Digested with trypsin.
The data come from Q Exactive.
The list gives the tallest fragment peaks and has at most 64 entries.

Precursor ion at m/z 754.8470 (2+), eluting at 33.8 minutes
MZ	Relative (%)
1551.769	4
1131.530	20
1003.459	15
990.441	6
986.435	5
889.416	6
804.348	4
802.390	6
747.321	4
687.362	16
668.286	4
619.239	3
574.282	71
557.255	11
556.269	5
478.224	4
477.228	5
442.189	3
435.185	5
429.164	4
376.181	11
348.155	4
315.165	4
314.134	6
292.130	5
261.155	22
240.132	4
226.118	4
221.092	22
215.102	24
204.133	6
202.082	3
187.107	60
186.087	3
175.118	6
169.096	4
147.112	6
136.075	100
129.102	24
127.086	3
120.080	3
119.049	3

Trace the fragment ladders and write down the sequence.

A neutral mass of 1507.679 Da follows from the precursor at m/z 754.8470 with charge 2+.

y fragments, read from the C-terminus, starting with one water and one proton (19.018):
y1 147.112: +128.094 = K
y2 261.155: +114.043 = N
y3 376.181: +115.026 = D
y4 477.228: +101.047 = T
y5 574.282: +97.054 = P
y6 687.362: +113.080 = L/I
y7 802.390: +115.028 = D
y8 889.416: +87.026 = S
y9 1003.459: +114.043 = N
y? 1131.530: +128.071 = maybe Q, or A + G; order not shown
Difference between MH+ and the last y ion: 377.16 = a stretch of undetermined residues

Beginning at a proton (1.007), read the b ions from the N-terminus:
b2 215.102: +214.095 = maybe D + V; order not shown
b4 435.185: +220.083 = maybe G + Y; order not shown

Across the two ladders, b 215.102 to the complement of y 1131.530: 163.06 = Y
Across the two ladders, b 435.185 to the complement of y 1131.530: 57.02 = G
Across the two ladders, b 435.185 to the complement of y 1003.459: 71.05 = A

Together the steps give <gap 214.095>YGANSDLPTDNK, with each open stretch written as its mass. Each L may be isoleucine.

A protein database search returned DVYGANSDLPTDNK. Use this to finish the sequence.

DV accounts for the 214.095 gap (calc. 214.095).
The peptide's calculated mass is 1507.679 Da.

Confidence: 99%
Peak assignments: 136.075 immonium Y, 574.282 y5, 187.107 a2, 129.102 y1-H2O, 215.102 b2, 221.092 YG internal, 261.155 y2, 1131.530 y11, 687.362 y6, 1003.459 y9, 376.181 y3, 557.255 y5-NH3, 314.134 PTD internal, 889.416 y8, 147.112 y1, 802.390 y7, 556.269 y5-H2O, 292.130 YGA internal, 435.185 b4, 477.228 y4, 986.435 y9-NH3, 186.087 AN internal, 202.082 NS internal